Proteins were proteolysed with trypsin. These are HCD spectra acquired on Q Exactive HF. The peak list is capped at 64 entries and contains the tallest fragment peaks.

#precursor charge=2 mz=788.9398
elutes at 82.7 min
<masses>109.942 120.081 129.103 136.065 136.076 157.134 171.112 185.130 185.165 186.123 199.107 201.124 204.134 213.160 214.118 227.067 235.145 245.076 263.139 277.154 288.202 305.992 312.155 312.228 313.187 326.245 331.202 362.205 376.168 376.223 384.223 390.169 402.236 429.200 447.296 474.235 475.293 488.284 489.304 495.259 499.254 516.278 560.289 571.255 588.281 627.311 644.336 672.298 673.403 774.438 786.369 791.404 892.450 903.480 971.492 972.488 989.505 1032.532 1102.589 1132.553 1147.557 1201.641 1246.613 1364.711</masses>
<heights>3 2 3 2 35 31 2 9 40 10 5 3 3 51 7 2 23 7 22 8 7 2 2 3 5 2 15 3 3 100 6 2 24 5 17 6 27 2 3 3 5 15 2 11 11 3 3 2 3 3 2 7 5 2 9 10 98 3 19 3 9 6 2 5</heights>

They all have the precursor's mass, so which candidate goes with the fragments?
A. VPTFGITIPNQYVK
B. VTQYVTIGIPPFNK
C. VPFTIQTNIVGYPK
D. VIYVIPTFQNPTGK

Option D: VIYVIPTFQNPTGK. Matched ions (b and y): 0 for A, 1 for B, 0 for C and 13 for D.

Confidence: almost certain
Fragment matches: 376.223 b3 | 989.505 y9 | 213.160 b2 | 185.165 a2 | 136.076 immonium Y | 475.293 b4 | 402.236 y4 | 235.145 int. YV-CO | 263.139 int. YV | 1102.589 y10 | 447.296 a4 | 516.278 y5 | 588.281 int. PTFQN | 972.488 y9-H2O iso1 | 186.123 y2-H2O | 971.492 y9-H2O | 277.154 int. IY | 791.404 y7 | 474.235 int. PTFQ | 384.223 y4-H2O | 199.107 int. PT | 892.450 y8 | 1364.711 y12 | 499.254 y5-NH3 | 644.336 y6 | 495.259 y9++ | 489.304 int. IYVI | 627.311 y6-NH3 | 204.134 y2 | 129.103 y1-H2O | 120.081 immonium F | 171.112 int. PT-CO